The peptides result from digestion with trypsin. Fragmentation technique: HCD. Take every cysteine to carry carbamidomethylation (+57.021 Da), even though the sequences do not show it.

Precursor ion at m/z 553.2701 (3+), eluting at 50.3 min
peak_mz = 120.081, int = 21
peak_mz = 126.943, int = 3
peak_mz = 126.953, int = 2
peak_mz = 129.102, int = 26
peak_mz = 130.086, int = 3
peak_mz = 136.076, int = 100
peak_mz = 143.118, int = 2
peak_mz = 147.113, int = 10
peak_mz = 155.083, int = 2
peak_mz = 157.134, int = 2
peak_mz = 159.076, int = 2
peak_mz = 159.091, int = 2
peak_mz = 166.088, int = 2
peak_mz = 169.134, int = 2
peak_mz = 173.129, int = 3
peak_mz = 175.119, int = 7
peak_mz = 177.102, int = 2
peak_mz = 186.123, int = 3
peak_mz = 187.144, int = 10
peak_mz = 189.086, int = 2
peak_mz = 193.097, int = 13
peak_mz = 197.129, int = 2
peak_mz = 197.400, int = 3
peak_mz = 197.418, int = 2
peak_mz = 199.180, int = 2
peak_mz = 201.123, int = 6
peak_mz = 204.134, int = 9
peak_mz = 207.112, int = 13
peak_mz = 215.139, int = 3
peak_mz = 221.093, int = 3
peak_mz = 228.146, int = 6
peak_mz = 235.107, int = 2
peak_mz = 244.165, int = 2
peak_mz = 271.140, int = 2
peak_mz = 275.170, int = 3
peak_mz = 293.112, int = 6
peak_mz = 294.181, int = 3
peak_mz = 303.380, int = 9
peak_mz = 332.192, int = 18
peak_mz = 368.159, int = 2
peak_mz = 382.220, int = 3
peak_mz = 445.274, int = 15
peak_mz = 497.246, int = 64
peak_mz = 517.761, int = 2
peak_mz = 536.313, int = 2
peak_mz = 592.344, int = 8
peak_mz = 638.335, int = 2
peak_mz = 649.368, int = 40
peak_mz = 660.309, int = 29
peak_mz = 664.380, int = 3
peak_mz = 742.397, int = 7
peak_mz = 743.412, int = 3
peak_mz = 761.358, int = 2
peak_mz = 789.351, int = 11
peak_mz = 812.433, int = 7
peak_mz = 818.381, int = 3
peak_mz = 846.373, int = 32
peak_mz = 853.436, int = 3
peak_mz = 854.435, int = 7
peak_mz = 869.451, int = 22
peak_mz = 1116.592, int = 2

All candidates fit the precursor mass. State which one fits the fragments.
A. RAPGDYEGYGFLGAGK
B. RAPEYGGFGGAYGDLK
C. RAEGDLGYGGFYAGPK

The answer is A, RAPGDYEGYGFLGAGK. Ion types: b and y; matched: 15 for A, 2 for B and 3 for C.

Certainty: firm
Explained peaks: 136.08 is Imm-Y, 497.25 is b(5), 649.37 is y(7), 846.37 is b(8), 660.31 is b(6), 129.10 is y(1)-H2O, 869.45 is y(9), 120.08 is Imm-F, 332.19 is y(4), 445.27 is y(5), 193.10 is internal GY-CO, 789.35 is b(7), 147.11 is y(1), 204.13 is y(2), 592.34 is y(6), 812.43 is y(8), 228.15 is b(2), 293.11 is internal YE, 275.17 is y(3), 221.09 is internal GY, 130.09 is y(1)-NH3, 382.22 is b(4), 186.12 is y(2)-H2O, 818.38 is a(8), 761.36 is a(7), 155.08 is internal PG, 368.16 is internal YGF